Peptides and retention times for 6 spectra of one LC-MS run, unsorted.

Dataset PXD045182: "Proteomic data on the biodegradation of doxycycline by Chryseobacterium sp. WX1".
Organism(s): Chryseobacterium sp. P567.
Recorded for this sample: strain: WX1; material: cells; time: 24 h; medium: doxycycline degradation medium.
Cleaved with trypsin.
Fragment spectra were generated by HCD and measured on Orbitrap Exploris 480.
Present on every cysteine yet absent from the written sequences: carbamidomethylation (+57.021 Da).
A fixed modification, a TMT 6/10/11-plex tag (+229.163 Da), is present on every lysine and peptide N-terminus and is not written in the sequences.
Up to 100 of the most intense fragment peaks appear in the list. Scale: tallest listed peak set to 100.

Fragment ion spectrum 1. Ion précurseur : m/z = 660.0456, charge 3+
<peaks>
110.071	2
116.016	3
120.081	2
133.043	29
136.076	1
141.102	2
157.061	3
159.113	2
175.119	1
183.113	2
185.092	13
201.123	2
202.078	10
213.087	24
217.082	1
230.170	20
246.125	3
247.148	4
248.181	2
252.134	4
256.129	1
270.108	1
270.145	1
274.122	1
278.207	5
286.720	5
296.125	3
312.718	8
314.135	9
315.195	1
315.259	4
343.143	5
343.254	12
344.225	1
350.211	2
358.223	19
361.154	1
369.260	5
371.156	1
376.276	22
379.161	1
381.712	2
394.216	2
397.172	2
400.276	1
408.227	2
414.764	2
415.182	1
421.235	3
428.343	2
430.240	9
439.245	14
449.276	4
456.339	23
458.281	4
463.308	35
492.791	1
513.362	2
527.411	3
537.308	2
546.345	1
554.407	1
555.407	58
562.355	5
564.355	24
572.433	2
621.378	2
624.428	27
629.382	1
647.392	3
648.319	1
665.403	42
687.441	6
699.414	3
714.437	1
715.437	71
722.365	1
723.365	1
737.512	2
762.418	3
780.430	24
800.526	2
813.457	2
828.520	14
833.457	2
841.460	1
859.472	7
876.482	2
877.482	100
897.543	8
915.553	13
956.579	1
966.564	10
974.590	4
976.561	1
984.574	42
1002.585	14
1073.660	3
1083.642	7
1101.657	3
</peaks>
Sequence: ILVCISSVPDTTSK
Est. probability: 99%
Assigned peaks:
imm C(cam): 133.043
int. IS-H2O: 183.113
int. PD-CO: 185.092
int. IS: 201.123
int. PD: 213.087
int. DT: 217.082
intact tag: 230.170
int. CI: 274.122
int. PDT-H2O: 296.125
int. PDT: 314.135
a1: 315.259
int. CIS-H2O: 343.143
b1: 343.254
int. CIS: 361.154
y1: 376.276
y5-H2O 2+: 381.712
int. PDTT: 415.182
a2: 428.343
y6-H2O 2+: 430.240
y6 2+: 439.245
b2: 456.339
y2: 463.308
a3: 527.411
y3-H2O: 546.345
b3: 555.407
y3: 564.355
y4-H2O: 647.392
y4: 665.403
a4: 687.441
b4: 715.437
y5-H2O: 762.418
y5: 780.430
a5: 800.526
b5: 828.520
y6-H2O: 859.472
y6: 877.482
b6-H2O: 897.543
b6: 915.553
a7: 974.590
b7-H2O: 984.574
b7: 1002.585
a8: 1073.660
b8-H2O: 1083.642
b8: 1101.657
Recorded at 37.5 min

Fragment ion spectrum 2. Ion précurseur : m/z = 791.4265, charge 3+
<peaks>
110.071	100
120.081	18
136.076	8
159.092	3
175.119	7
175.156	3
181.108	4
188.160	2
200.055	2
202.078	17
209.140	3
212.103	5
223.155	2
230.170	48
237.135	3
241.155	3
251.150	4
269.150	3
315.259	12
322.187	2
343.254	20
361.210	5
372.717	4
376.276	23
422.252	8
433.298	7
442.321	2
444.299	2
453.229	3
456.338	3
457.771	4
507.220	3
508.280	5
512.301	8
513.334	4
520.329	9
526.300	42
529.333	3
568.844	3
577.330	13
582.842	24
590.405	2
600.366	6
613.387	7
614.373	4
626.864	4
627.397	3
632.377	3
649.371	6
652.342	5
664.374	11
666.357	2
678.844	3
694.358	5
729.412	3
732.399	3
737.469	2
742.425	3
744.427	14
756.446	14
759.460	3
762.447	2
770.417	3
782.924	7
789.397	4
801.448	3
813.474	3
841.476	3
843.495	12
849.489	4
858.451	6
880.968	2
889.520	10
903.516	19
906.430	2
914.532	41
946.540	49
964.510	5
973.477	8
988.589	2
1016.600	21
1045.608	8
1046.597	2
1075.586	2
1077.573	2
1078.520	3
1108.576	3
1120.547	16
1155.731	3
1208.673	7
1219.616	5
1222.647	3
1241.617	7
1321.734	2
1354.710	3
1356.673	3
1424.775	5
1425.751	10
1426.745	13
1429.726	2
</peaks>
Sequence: IIGNEFIHVFDEESHK
Est. probability: 99%
Assigned peaks:
imm H: 110.071
imm F: 120.081
intact tag: 230.170
a1: 315.259
b1: 343.254
y1: 376.276
b2: 456.338
y2: 513.334
b8 2+: 577.330
y3: 600.366
b9 2+: 626.864
b4: 627.397
y9 2+: 678.844
y4: 729.412
b5: 756.446
y5: 858.451
b6: 903.516
y6: 973.477
b7: 1016.600
y7: 1120.547
y8: 1219.616
y9: 1356.673
Recorded at 40.3 min

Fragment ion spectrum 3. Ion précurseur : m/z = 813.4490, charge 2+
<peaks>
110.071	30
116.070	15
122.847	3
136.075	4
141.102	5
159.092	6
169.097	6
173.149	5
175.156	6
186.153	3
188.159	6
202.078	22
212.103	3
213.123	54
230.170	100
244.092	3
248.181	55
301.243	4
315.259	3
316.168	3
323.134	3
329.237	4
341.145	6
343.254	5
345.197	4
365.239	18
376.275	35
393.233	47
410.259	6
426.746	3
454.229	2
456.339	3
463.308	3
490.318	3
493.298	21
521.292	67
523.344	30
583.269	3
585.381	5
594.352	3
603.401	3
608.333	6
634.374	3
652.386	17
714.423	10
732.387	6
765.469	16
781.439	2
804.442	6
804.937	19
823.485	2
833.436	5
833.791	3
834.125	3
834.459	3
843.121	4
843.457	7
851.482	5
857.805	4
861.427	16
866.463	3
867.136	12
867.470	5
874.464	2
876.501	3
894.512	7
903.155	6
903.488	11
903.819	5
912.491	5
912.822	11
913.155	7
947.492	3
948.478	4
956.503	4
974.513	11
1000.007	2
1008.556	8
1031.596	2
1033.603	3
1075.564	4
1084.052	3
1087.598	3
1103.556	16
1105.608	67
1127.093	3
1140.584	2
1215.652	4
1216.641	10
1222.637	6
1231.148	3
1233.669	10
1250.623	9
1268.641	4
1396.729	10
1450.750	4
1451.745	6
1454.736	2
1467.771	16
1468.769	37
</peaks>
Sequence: YQPNELEFK
Est. probability: 99%
Assigned peaks:
imm Y: 136.075
int. PN: 212.103
intact tag: 230.170
int. NE: 244.092
int. PNE-H2O: 323.134
int. PNE: 341.145
a1: 365.239
y1: 376.275
b1: 393.233
int. PNEL: 454.229
a2: 493.298
b2: 521.292
y2: 523.344
int. PNELE: 583.269
y8-H2O 2+: 608.333
y3-H2O: 634.374
y3: 652.386
b4: 732.387
y4: 765.469
p-H2O 2+: 804.442
p-NH3 2+: 804.937
a5: 833.436
b5: 861.427
y5-H2O: 876.501
y5: 894.512
b6-H2O: 956.503
b6: 974.513
y6: 1008.556
a7: 1075.564
y7-H2O: 1087.598
b7: 1103.556
y7: 1105.608
y8-H2O: 1215.652
y8-NH3: 1216.641
a8: 1222.637
y8: 1233.669
b8: 1250.623
Recorded at 32.1 min

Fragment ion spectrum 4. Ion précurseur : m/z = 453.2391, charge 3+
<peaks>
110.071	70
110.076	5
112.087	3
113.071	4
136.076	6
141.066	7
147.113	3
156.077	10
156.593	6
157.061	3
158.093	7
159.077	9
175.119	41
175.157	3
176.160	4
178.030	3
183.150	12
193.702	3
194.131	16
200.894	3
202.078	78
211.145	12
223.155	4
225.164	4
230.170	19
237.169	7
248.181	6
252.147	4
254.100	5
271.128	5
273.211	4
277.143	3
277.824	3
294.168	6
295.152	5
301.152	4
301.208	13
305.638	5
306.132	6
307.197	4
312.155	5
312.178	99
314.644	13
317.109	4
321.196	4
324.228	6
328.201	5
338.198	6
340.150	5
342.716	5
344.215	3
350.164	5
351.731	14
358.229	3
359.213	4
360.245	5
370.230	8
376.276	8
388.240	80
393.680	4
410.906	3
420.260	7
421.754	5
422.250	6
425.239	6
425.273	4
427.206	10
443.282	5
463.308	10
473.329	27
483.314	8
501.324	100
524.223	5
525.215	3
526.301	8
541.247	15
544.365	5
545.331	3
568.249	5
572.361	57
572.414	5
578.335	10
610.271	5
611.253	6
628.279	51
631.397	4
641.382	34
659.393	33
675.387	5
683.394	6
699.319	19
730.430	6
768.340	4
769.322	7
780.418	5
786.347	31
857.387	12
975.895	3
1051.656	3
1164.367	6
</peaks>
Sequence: ASIASASNDHR
Est. probability: 99%
Assigned peaks:
imm H: 110.071
imm R-NH3: 112.087
int. AS-H2O: 141.066
y2 2+: 156.593
y1-NH3: 158.093
int. AS: 159.077
y1: 175.119
intact tag: 230.170
y4 2+: 271.128
a1: 273.211
y2-H2O: 294.168
y2-NH3: 295.152
b1: 301.208
y5-H2O 2+: 305.638
y5-NH3 2+: 306.132
y2: 312.178
y5 2+: 314.644
int. SND: 317.109
y6 2+: 350.164
a2: 360.245
b2-H2O: 370.230
b2: 388.240
y7 2+: 393.680
y3: 427.206
a3: 473.329
b3-H2O: 483.314
b3: 501.324
y4-NH3: 524.223
y4: 541.247
a4: 544.365
b4: 572.361
y5-H2O: 610.271
y5-NH3: 611.253
y5: 628.279
a5: 631.397
b5-H2O: 641.382
b5: 659.393
y6: 699.319
b6: 730.430
y7-H2O: 768.340
y7-NH3: 769.322
y7: 786.347
y8: 857.387
Recorded at 11.5 min

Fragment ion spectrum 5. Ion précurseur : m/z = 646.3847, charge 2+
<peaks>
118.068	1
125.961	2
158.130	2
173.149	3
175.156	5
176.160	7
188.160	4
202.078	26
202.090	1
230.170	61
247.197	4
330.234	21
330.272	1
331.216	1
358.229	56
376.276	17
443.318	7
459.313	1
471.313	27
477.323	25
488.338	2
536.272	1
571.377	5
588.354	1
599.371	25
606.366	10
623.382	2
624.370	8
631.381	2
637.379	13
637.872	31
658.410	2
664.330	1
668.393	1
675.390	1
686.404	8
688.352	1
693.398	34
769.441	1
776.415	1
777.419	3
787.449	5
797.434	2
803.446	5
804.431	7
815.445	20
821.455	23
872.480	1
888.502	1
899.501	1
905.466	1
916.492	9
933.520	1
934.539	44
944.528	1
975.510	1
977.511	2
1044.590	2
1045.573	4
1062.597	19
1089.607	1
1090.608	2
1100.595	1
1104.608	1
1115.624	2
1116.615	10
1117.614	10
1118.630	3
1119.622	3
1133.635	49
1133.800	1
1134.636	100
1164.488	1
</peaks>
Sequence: QLQSETK
Est. probability: 99%
Assigned peaks:
intact tag: 230.170
a1: 330.234
b1: 358.229
y1: 376.276
a2: 443.318
y2-H2O: 459.313
b2: 471.313
y2: 477.323
a3: 571.377
y3-H2O: 588.354
b3: 599.371
y3: 606.366
p-H2O 2+: 637.379
p-NH3 2+: 637.872
a4: 658.410
b4-H2O: 668.393
y4-H2O: 675.390
b4: 686.404
y4: 693.398
a5: 787.449
b5-H2O: 797.434
y5-H2O: 803.446
y5-NH3: 804.431
b5: 815.445
y5: 821.455
a6: 888.502
b6: 916.492
y6: 934.539
Recorded at 15.7 min

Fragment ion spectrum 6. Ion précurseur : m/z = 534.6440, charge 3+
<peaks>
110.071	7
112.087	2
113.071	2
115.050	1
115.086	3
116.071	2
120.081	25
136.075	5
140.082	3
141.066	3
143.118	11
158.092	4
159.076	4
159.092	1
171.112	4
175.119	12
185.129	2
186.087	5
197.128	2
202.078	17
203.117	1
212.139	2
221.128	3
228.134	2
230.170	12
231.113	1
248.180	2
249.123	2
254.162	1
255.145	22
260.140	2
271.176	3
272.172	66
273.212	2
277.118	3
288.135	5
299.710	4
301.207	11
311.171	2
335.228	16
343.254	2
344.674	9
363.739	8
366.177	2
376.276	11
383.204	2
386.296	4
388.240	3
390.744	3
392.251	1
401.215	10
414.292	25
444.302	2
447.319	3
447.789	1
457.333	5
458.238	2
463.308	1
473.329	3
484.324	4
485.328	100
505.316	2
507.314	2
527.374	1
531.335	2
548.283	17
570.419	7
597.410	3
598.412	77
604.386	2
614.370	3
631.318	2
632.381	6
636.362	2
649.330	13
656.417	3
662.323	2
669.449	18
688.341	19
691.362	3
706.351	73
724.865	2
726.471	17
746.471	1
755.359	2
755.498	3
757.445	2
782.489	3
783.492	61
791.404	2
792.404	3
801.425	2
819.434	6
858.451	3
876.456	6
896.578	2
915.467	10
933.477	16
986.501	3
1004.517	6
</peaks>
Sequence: AIAIAGGLGTFEPR
Est. probability: 99%
Assigned peaks:
imm R-NH3: 112.087
int. GG: 115.050
imm F: 120.081
int. GT-H2O: 141.066
int. GL-CO: 143.118
y1-NH3: 158.092
int. GT: 159.076
int. GL: 171.112
y1: 175.119
int. IA: 185.129
int. AGG: 186.087
int. TF-CO: 221.128
int. GGL: 228.134
intact tag: 230.170
int. TF-H2O: 231.113
int. TF: 249.123
y2-H2O: 254.162
y2-NH3: 255.145
y2: 272.172
a1: 273.212
int. FE: 277.118
b1: 301.207
y6-H2O 2+: 344.674
y3-H2O: 383.204
a2: 386.296
y3: 401.215
b2: 414.292
a3: 457.333
y9-H2O 2+: 458.238
b3: 485.328
y4: 548.283
a4: 570.419
b4: 598.412
y5-H2O: 631.318
y5: 649.330
b5: 669.449
y6-H2O: 688.341
y6: 706.351
b6: 726.471
a7: 755.498
b7: 783.492
y7-H2O: 801.425
y7: 819.434
y8-H2O: 858.451
y8: 876.456
b8: 896.578
y9-H2O: 915.467
y9: 933.477
y10-H2O: 986.501
y10: 1004.517
Recorded at 37.8 min